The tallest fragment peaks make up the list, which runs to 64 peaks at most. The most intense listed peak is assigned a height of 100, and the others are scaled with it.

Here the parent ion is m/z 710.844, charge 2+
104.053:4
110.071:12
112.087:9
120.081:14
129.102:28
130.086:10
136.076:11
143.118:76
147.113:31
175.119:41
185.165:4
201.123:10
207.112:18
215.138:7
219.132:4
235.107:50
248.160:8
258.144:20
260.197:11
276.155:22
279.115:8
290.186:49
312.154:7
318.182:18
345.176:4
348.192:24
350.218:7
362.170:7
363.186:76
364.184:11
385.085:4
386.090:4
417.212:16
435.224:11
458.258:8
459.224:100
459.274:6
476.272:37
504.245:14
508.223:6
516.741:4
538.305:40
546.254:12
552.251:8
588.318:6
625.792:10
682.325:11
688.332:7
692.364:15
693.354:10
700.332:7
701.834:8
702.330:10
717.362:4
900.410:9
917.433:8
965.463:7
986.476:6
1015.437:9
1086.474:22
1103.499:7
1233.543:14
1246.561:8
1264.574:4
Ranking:
* [Carbamidomethyl]-LFADAEEEQRR, moderate
Neutral mass: 1419.673 Da
Fragment assignments:
| m/z | ion |
|---|---|
| 112.09 | imm R-NH3 |
| 120.08 | imm F |
| 143.12 | a1 |
| 175.12 | y1 |
| 290.19 | a2 |
| 318.18 | b2 |
| 459.22 | y7++ |
| 459.27 | y3 |
| 504.25 | b4 |
| 508.22 | y8-NH3++ |
| 516.74 | y8++ |
| 552.25 | y9++ |
| 588.32 | y4 |
| 625.79 | y10++ |
| 700.33 | y5-NH3 |
| 701.83 | p-H2O++ |
| 702.33 | p-NH3++ |
| 717.36 | y5 |
| 900.41 | y7-NH3 |
| 917.43 | y7 |
| 1015.44 | y8-NH3 |
| 1086.47 | y9-NH3 |
| 1103.50 | y9 |
| 1233.54 | y10-NH3 |
| 1246.56 | b10 |

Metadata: The sample was sourced from Mus musculus. The sample: genotype: wild type. The digestion used trypsin. The mass spectrometer used was Q Exactive Plus, with HCD as the fragmentation method.